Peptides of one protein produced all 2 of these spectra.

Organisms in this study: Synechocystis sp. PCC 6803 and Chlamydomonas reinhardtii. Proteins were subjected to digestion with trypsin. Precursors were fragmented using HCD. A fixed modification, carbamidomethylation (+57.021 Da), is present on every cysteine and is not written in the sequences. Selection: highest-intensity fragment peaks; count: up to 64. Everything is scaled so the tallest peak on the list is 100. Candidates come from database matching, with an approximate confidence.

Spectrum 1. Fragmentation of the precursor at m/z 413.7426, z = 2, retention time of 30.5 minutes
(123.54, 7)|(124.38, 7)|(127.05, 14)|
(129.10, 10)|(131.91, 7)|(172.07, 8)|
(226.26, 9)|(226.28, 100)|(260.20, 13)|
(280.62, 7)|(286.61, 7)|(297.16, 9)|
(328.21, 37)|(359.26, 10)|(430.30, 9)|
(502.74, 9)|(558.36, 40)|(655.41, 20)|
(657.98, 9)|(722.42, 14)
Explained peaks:
260.20	y2
359.26	y3
430.30	y4
558.36	y6
655.41	y7
328.21	y7++
172.07	b2
129.10	y1-H2O
297.16	internal PGAA
Possible peptides:
1) NGPGAAVLK, 99%

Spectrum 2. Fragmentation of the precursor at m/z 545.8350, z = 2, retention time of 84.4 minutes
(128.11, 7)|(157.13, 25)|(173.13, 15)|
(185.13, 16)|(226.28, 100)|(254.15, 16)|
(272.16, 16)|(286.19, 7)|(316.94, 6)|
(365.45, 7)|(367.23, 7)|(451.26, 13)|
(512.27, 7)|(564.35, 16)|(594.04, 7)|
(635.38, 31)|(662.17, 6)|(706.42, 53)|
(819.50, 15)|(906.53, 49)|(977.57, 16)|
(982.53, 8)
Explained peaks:
451.26	y3
564.35	y4
635.38	y5
706.42	y6
819.50	y7
906.53	y8
977.57	y9
185.13	b2
272.16	b3
254.15	b3-H2O
367.23	b4-H2O
157.13	a2
Possible peptides:
1) LASLAALYIR, 99%

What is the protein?
Uncharacterized protein (CHLRE_06g264350v5, A8HWZ6, Chlamydomonas reinhardtii).

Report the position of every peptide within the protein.
LASLAALYIR (89-98), NGPGAAVLK (212-220).

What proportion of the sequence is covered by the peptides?
19 of 225 residues, which is 8%.